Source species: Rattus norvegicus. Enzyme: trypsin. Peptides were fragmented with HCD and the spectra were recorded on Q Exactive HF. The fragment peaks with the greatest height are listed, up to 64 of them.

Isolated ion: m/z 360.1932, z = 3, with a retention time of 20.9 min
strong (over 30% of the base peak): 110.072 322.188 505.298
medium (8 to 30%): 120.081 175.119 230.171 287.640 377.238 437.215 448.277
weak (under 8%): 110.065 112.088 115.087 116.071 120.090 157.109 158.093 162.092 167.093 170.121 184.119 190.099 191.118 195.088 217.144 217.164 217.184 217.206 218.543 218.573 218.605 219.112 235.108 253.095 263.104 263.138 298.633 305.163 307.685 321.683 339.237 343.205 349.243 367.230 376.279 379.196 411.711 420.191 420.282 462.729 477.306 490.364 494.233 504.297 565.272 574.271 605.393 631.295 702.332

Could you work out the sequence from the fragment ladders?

At charge 3+, a precursor m/z of 360.1932 gives a neutral mass of 1077.558 Da.

With water plus a proton (19.018) as the starting point, the y ladder from the C-terminus reads:
y1 175.119: +156.101 = R
y2 322.188: +147.069 = F
y3 437.215: +115.027 = a mass that would fit D
y4 574.271: +137.056 = H
y5 631.295: +57.024 = G
y6 702.332: +71.037 = A
Between the last y ion and the whole peptide (MH+): 376.23 = F with the terminal +229.16

Here is the b series, read from the N-terminus and starting from a proton (1.007):
b1 377.238: +376.231 = F with the terminal +229.16
b2 448.277: +71.039 = A
b3 505.298: +57.021 = G

Partial sequence: [+229.1629]-FAGH[115.027]FR.

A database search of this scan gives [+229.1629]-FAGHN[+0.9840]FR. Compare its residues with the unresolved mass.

N[+0.9840] accounts for the 115.027 gap (calc. 115.027).
Calculated mass 1077.556 Da; observed 1077.558 Da.

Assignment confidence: 0.99
Fragment matches: 110.07 -> immonium H | 322.19 -> y2 | 505.30 -> b3 | 437.22 -> y3 | 377.24 -> b1 | 120.08 -> immonium F | 448.28 -> b2 | 175.12 -> y1 | 287.64 -> y4++ | 230.17 -> intact tag | 235.11 -> internal N[+0.9840]F-CO | 349.24 -> a1 | 253.10 -> internal HN[+0.9840] | 158.09 -> y1-NH3 | 702.33 -> y6 | 477.31 -> a3 | 420.28 -> a2 | 305.16 -> y2-NH3 | 631.30 -> y5 | 574.27 -> y4 | 112.09 -> immonium R-NH3 | 167.09 -> internal GH-CO | 379.20 -> b5++ | 321.68 -> b4++ | 263.10 -> internal N[+0.9840]F | 420.19 -> y3-NH3 | 195.09 -> internal GH | 157.11 -> y1-H2O | 219.11 -> y3++